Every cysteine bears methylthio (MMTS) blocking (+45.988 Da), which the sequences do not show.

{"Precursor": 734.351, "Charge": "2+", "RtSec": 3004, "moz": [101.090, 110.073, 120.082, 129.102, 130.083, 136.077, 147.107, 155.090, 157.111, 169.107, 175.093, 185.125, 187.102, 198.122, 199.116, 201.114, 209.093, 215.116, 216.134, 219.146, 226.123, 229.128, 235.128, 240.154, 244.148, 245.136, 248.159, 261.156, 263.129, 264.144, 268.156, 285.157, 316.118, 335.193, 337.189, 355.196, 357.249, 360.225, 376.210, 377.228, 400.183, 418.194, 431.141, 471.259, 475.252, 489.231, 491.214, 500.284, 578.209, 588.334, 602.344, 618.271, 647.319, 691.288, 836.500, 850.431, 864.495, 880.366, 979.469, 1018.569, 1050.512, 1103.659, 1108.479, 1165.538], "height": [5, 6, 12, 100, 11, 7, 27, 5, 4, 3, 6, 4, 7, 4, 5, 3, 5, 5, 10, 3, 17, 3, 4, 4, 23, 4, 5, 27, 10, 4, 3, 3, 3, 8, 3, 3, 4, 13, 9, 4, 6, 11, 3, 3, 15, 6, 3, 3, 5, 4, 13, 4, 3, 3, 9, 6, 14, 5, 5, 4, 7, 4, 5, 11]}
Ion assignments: 261.156 y2+ +NK, 360.225 y3+ +V, 475.252 y4+ +D, 588.334 y5+ +I, 850.431 y7+ +DF, 979.469 y8+ +E, 1050.512 y9+ +A, 1165.538 y10+ +D, 647.319 y11++ +K, 418.194 b4+, 489.231 b5+ +A, 618.271 b6+ +E, 880.366 b8+ +DF, 1108.479 b10+ +ID, 129.102 y1-H2O+, 285.157 b3-H2O+, 400.183 b4-H2O+, 431.141 internal DAED, 491.214 internal DFID, 120.082 imm(F)
Sequence: SSKDAEDFIDVNK [99%]
Monoisotopic mass: 1466.6889 Da
Intensity explained: 46%
Bonds covered: 9 of 12
Precursor neutral mass: 1466.687 Da
Residues whose order the peaks leave open: D7-F8, N12-K13

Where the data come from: The biological material was derived from Solanum tuberosum. The study compares tuber proteomes of potato cultivars and diploid Solanum hybrid clones that are highly resistant or susceptible to the soft-rot bacterium Dickeya solani. Tubers were wounded and inoculated with bacteria, mock-inoculated with water, or left intact, and sampled 8 hours later for label-free proteomics. Conditions of this sample: material: tuber tissue. The proteins were cleaved with trypsin. Acquired on Q Exactive.